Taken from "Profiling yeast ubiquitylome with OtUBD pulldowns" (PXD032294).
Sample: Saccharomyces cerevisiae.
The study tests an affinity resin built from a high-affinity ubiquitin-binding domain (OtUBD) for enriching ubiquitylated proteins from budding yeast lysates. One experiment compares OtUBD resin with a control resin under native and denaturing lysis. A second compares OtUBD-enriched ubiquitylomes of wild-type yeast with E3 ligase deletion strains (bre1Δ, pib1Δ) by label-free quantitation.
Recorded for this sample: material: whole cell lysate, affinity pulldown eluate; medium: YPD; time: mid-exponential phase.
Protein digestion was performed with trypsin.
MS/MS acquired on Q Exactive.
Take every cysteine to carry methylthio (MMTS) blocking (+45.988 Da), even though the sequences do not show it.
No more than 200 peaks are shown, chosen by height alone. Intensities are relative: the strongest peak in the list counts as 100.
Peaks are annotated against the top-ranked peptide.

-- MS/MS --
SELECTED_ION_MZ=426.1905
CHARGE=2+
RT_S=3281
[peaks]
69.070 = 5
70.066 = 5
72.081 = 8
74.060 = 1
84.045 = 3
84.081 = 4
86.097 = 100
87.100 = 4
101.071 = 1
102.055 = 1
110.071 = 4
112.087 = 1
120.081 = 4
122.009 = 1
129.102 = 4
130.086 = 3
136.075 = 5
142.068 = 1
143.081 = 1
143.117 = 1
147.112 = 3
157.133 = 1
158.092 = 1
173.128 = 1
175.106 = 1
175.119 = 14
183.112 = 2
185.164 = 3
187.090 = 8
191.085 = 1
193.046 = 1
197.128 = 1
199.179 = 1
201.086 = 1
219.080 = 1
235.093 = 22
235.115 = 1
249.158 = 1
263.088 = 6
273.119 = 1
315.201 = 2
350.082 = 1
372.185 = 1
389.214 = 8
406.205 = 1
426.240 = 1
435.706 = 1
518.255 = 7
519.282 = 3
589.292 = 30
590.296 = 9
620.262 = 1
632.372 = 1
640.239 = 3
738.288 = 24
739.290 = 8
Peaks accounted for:
* 72.08 = V immonium
* 84.05 = E-18 immonium
* 86.10 = L/I immonium
* 87.10 = L/I immonium 13C
* 102.06 = E immonium
* 112.09 = R-17 immonium
* 158.09 = y1-17
* 175.12 = y1
* 201.09 = internal-AE
* 235.09 = a2
* 263.09 = b2
* 273.12 = y2-17
* 350.08 = internal-CAE
* 372.19 = y3-17
* 389.21 = y3
* 518.26 = y4
* 589.29 = y5
* 590.30 = y5 13C
* 738.29 = y6
* 739.29 = y6 13C
Assignment: ICAEVDR (high)
Mods: only the fixed ones; Elemental formula: C33H58N10O12S2; Calculated monoisotopic mass: 850.3677 Da; Intensity explained: 75%; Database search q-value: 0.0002; Source protein: GPI transamidase component GPI16 (GPI16, P38875); Protein positions: 335-341; Organism: Saccharomyces cerevisiae; Order taken from the database: V5-D6